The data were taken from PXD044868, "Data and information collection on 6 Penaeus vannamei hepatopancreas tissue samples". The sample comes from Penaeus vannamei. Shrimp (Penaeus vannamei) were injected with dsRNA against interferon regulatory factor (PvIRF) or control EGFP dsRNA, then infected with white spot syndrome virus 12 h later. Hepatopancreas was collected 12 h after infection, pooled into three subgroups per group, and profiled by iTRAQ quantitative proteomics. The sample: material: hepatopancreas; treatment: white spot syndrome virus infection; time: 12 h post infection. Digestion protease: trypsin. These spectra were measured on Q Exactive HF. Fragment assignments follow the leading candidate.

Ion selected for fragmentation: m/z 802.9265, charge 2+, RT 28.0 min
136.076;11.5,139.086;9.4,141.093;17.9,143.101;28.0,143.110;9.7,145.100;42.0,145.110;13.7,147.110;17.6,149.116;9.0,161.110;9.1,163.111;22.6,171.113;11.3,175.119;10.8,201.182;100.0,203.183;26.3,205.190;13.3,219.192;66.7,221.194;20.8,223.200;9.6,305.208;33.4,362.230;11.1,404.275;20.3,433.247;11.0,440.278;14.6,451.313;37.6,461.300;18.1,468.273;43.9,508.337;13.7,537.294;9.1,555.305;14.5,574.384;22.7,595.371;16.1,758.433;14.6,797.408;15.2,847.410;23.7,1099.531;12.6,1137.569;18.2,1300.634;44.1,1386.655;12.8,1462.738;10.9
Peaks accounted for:
- 451.313: y1+
- 508.337: y2+
- 595.371: y3+
- 758.433: y4+
- 1137.569: y7+
- 468.273: b1+
- 555.305: b2+
- 847.410: b4+
- 537.294: b2-H2O+
- 440.278: a1+
- 136.076: Y immonium
Plausible peptides:
1. (itraq8)-YSYEYSGK(itraq8) (very strong)
Monoisotopic mass: 1603.8343 Da
Precursor mass error: +2.6 ppm
Explained intensity: 25%
Cleavages seen: 6 of 7
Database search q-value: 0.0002
Organism: Penaeus vannamei
Measured neutral mass: 1603.838 Da
Order taken from the database: Y3-E4